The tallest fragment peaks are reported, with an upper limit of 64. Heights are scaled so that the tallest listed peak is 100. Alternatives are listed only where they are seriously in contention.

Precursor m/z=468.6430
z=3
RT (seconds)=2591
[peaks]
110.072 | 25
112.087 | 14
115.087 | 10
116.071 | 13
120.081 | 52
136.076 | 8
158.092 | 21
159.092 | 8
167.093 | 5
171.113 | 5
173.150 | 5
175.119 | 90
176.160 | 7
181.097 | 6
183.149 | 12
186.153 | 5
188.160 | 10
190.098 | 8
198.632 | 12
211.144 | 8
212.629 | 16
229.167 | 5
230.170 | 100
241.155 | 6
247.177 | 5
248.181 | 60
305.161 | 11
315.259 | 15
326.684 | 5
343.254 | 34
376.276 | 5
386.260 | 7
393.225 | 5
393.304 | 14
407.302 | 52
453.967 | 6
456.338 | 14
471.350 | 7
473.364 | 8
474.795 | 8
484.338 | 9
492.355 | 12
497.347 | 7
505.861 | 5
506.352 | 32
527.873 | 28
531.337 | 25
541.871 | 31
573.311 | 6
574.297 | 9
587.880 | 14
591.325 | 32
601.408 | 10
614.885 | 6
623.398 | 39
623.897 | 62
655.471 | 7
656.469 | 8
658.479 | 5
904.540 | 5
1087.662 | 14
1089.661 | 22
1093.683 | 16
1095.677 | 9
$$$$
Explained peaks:
230.170  intact tag
175.119  y1
407.302  b3²⁺
120.081  Imm-F
343.254  b1
506.352  b5²⁺
591.325  y5
541.871  b6²⁺
531.337  y7²⁺
158.092  y1-NH3
315.259  a1
112.087  Imm-R-NH3
456.338  b2
305.161  y2-NH3
574.297  y5-NH3
474.795  y6²⁺
497.347  b5-H2O²⁺
573.311  y5-H2O
393.225  y3
Peptide: [+229.1629]-LLK[+229.1629]PTAFR, 99%
PTMs: a TMT 6/10/11-plex tag on the N-terminus and a TMT 6/10/11-plex tag on K3 | Molecular formula: C61[13C]8H116N14[15N]2O14 | Mass error: +0.4 ppm | Intensity explained: 50% | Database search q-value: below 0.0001 | Stretches of unproven order: P4-T5

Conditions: Species sampled: Synechococcus elongatus PCC 7942 = FACHB-805. Recorded for this sample: strain: PCC 7942. The digestion used trypsin. Instrument used: Q Exactive HF.